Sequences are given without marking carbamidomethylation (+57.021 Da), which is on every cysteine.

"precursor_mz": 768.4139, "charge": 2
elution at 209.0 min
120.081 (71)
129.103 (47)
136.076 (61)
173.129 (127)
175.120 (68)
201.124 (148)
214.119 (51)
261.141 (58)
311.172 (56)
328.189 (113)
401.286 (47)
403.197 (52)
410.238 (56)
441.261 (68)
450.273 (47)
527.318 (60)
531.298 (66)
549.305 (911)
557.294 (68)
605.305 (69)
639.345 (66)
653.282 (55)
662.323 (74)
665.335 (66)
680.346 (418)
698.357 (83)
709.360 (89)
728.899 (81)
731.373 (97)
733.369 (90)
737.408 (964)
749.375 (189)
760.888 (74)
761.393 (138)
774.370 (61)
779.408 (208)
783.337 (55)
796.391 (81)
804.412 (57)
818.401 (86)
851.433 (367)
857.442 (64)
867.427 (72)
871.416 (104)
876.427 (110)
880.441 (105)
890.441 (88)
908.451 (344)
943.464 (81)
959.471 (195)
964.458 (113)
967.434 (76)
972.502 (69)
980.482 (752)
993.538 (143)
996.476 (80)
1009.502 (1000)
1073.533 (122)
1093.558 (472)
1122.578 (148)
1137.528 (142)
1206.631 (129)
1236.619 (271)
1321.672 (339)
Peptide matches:
- TVVNLTEVMPSFAK | almost certain, 99%
PTMs: none; Formula: C69H114N16O21S; Error: +4.4 ppm; Intensity explained: 40%; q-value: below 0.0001; Residues the ladder does not order: T1-V2, P10-K14
Annotated peaks: 120.08 is imm(F) | 129.10 is y1-H2O | 173.13 is a2 | 201.12 is b2 | 403.20 is internal-PSFA | 527.32 is b5 | 531.30 is y5-H2O | 549.31 is y5 | 662.32 is y6-H2O | 680.35 is y6 | 709.36 is y13-NH3^2+ | 761.39 is y7-H2O | 779.41 is y7 | 890.44 is y8-H2O | 908.45 is y8 | 1009.50 is y9 | 1122.58 is y10 | 1236.62 is y11
Probably co-isolated: IVDLIETSINNFR, charge 2, m/z 767.42; its peaks: 175.12 is y1 | 328.19 is b3 | 851.43 is y7 | 980.48 is y8 | 1093.56 is y9 | 1321.67 is y11

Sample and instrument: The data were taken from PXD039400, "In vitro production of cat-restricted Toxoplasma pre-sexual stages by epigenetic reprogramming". The study's record names Homo sapiens and Toxoplasma gondii RH. Sample details: strain: RH AP2XII-1 mAID / AP2XI-2 mAID; material: infected human foreskin fibroblast cells; genotype: AP2XII-1 and AP2XI-2 conditional double knockdown (auxin-inducible degron); treatment: indole-3-acetic acid (AP2 depletion); time: 48 h; medium: DMEM with 10% fetal bovine serum. enzyme=trypsin. These spectra were measured on Q Exactive HF.